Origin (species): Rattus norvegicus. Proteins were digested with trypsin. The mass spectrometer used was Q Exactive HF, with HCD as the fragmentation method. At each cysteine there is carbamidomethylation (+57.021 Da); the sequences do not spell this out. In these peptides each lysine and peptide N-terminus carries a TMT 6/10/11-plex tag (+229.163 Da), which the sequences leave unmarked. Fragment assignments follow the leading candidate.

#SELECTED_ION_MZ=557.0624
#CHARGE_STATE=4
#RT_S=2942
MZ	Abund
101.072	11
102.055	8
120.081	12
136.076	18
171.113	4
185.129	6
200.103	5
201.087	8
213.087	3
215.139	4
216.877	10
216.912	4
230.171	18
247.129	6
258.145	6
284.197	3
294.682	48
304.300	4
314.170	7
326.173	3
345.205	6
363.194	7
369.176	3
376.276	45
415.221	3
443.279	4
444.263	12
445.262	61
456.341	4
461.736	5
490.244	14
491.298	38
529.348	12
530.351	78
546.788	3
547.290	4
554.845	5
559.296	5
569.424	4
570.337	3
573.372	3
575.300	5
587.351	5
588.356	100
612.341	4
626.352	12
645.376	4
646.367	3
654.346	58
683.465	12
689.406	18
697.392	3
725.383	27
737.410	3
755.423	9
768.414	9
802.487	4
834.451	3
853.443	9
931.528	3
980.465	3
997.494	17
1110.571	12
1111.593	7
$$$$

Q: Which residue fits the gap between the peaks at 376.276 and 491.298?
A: It works out to 115.022, which fits aspartate (D) (residue mass 115.027).

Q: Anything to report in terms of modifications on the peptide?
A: No, nothing to report.

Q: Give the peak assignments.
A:
y1 +K 376.276
y2 +D 491.298
y3 +P 588.356
y3++ 294.682
y4 +T 689.406
y4++ 345.205
y5 +I 802.487
y6 +E 931.528
b4 654.346
b5 +A 725.383
b6 +Q 853.443
b8 +SG 997.494
b9 +L 1110.571
b8-NH3 980.465
a4 626.352
a5 697.392
int. GL 171.113
int. LA 185.129
int. AQ 200.103
int. AE 201.087
int. PD 213.087
int. IT 215.139
int. SGL 258.145
int. GLL 284.197
int. LAE 314.170
int. AEIT 415.221
immonium Q 101.072
immonium E 102.055
immonium F 120.081
immonium Y 136.076
cleaved tag 230.171

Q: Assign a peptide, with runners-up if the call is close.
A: FGGYAQSGLLAEITPDK
Posterior probability: 99%

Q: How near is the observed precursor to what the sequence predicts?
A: Since the calculated m/z is 557.0609, the error works out to +2.7 ppm.

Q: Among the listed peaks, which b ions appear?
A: b4, b5, b6, b8 and b9.

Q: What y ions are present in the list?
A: y1, y2, y3, y4, y5 and y6.

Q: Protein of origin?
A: Maltose/maltodextrin-binding periplasmic protein (malE, P0AEX9, Escherichia coli), residues 93 to 109.